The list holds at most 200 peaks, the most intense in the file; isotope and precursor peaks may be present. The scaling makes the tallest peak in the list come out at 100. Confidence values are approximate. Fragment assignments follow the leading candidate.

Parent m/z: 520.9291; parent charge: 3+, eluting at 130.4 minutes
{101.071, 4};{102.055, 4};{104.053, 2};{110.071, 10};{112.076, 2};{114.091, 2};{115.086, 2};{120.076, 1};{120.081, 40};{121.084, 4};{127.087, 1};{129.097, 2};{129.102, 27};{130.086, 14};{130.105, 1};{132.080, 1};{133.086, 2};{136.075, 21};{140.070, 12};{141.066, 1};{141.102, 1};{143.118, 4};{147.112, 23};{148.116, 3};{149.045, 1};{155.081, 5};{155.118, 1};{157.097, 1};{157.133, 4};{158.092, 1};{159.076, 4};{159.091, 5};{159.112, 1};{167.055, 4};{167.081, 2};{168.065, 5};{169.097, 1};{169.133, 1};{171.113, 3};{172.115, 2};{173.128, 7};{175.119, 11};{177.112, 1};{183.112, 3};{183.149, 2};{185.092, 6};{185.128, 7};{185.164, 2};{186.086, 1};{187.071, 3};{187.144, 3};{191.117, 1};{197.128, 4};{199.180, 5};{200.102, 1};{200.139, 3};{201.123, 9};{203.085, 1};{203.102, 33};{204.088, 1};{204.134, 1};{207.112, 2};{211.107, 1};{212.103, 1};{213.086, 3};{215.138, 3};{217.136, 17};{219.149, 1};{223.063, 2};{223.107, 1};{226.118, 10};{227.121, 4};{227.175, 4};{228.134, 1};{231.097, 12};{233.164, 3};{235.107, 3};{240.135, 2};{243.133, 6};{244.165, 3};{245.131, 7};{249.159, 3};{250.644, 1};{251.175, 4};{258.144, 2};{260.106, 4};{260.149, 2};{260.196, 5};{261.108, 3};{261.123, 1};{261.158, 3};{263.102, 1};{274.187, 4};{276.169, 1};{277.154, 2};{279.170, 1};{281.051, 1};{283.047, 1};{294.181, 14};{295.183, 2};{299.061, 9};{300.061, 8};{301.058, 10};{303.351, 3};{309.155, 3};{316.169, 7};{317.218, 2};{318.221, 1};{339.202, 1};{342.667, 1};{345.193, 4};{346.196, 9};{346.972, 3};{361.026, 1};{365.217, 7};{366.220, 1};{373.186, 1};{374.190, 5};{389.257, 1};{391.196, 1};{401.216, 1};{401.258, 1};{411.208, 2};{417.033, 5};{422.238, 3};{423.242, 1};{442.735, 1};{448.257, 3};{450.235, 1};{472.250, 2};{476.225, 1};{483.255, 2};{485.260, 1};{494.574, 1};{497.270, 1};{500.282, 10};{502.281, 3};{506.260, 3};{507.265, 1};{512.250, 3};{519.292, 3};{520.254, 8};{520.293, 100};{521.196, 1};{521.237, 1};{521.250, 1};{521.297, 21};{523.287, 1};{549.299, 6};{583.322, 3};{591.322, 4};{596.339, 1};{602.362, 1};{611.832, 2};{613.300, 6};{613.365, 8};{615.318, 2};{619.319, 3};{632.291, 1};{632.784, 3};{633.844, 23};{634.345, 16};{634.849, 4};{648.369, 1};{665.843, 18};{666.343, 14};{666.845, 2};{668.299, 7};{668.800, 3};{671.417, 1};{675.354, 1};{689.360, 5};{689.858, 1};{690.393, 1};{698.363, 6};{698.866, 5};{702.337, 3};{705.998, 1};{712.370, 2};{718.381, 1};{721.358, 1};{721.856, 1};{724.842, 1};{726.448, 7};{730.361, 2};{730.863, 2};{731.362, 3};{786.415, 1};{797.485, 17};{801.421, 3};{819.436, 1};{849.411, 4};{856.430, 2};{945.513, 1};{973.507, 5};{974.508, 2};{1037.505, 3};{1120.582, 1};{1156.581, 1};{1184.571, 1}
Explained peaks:
* 147.112 = y1+ +K
* 294.181 = y2+ +F
* 365.217 = y3+ +A
* 183.112 = y3++
* 512.250 = y4+ +M[+15.9949]
* 613.300 = y5+ +T
* 712.370 = y6+ +V
* 615.318 = y10++
* 665.843 = y11++ +T
* 730.361 = y12++ +E
* 231.097 = b2+ +TE
* 702.337 = b6+
* 849.411 = b7+ +F
* 129.102 = y1-H2O+
* 130.086 = y1-NH3+
* 276.169 = y2-H2O+
* 277.154 = y2-NH3+
* 448.257 = y4-CH4SO+
* 549.299 = y5-CH4SO+
* 648.369 = y6-CH4SO+
* 583.322 = y10-CH4SO++
* 633.844 = y11-CH4SO++
* 698.363 = y12-CH4SO++
* 721.358 = y12-H2O++
* 213.086 = b2-H2O+
* 342.667 = b6-H2O++
* 203.102 = a2+
* 472.250 = internal TVRD
* 102.055 = immonium E
* 104.053 = immonium M
* 120.081 = immonium F
* 121.084 = immonium F 13C
* 130.105 = y1-H2O+ 13C
* 148.116 = y1+ 13C
* 295.183 = y2+ 13C
* 366.220 = y3+ 13C
* 634.345 = y11-CH4SO++ 13C
* 634.849 = y11-CH4SO++ 13C2
* 666.343 = y11++ 13C
* 666.845 = y11++ 13C2
* 698.866 = y12-CH4SO++ 13C
* 721.856 = y12-H2O++ 13C
* 730.863 = y12++ 13C
Hits: {"TETVRDFVTM[+15.9949]AFK": "secure, 99%"}
Chemical formula: C69H109N17O22S
Error: +0.1 ppm
Matched intensity: 34%
Backbone bonds with an ion: 10 of 12
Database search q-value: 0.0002
Precursor neutral mass: 1559.765 Da
Order not shown by the fragments: V4-D6
Probable second peptide in the scan: MLALPLEVR/2 at m/z 521.31, with y1+ 175.119, b2+ 245.131, y2+ 274.187, b3+ 316.169, y5+ 613.365, y6+ 726.448, y7+ 797.485

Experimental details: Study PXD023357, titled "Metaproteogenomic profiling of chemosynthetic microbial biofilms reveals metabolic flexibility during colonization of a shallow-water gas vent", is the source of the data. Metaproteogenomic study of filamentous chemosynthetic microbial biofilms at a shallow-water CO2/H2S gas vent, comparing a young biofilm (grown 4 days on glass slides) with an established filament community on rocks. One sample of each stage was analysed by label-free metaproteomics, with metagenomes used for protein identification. Recorded for this sample: organism: microbial mat metagenome (Epsilon- and Gammaproteobacteria); material: filamentous microbial biofilm; setting: shallow-water marine gas vent, about 3 m depth; extract: total protein, Laemmli buffer and urea, in-gel trypsin digest; method: label-free nanoLC-MS/MS, C18, Q Exactive HF, data-dependent acquisition. Enzyme: trypsin.